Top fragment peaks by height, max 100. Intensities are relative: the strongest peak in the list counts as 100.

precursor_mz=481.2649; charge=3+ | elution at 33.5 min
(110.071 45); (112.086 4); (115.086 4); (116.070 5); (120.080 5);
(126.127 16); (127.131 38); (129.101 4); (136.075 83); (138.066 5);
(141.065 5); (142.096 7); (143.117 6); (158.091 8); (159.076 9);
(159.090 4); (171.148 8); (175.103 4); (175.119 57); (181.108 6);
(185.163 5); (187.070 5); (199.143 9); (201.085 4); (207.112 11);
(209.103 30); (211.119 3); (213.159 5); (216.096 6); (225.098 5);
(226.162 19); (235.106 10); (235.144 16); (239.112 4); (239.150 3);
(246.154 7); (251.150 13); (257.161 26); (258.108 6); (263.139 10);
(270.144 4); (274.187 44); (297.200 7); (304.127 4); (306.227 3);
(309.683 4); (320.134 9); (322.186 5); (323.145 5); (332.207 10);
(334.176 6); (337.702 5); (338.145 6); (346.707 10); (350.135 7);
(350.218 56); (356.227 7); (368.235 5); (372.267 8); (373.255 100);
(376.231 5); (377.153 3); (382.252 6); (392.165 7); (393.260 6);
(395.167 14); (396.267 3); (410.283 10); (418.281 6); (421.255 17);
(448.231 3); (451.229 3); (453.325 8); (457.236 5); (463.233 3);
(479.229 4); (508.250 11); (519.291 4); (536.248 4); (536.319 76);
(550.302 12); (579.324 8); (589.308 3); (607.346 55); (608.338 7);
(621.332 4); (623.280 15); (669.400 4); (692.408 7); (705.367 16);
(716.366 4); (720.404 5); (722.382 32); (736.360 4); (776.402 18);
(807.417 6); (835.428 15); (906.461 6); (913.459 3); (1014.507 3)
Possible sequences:
- VLHAEGLDAYVVR (0.99)
Chemical formula: C65H104N18O19
Calculated mass: 1440.7725 Da
Mass error: +0.2 ppm
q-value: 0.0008
Source protein: CTP synthase (pyrG, A0AA45L4P9)
Organism: Actinosynnema pretiosum
Interpreted peaks: 110.071 immonium H, 112.086 immonium R-NH3, 136.075 immonium Y, 158.091 y1-NH3, 159.076 int. EG-CO, 171.148 int. VV-CO, 175.119 y1, 181.108 int. HA-CO, 185.163 a2, 187.070 int. EG, 199.143 int. VV, 201.085 int. AE, 207.112 int. AY-CO, 209.103 int. HA, 213.159 b2, 235.106 int. AY, 235.144 int. YV-CO, 251.150 int. LH, 257.161 y2-NH3, 258.108 int. AEG, 263.139 int. YV, 274.187 y2, 320.134 int. HAE-H2O, 322.186 int. LHA, 332.207 b3-H2O, 334.176 int. AYV, 338.145 int. HAE, 350.135 int. DAY, 350.218 b3, 356.227 y3-NH3, 373.255 y3, 393.260 a4, 395.167 int. HAEG, 421.255 b4, 451.229 int. LHAE, 519.291 y4-NH3, 536.319 y4, 550.302 b5, 589.308 b6-H2O, 692.408 a7, 720.404 b7, 722.382 y6, 835.428 b8, 906.461 b9
Apparently also in the isolation window: TNVLTHAGSLWSR (3+), giving 216.096 b2, 448.231 y3, 705.367 y6, 776.402 y7, 913.459 y8, 1014.507 y9

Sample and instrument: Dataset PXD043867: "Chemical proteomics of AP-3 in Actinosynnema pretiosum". organism=Actinosynnema pretiosum. Conditions of this sample: strain: ATCC 31280; material: mycelium cell lysate; genotype: wild type; extract: photoaffinity probe pull-down, streptavidin enrichment; tmt mix: dead-YNE control probe (126) and QG-YNE AP-3 probe (127). The protease used was trypsin. Mass spectrometer Orbitrap Fusion Lumos, fragmentation HCD.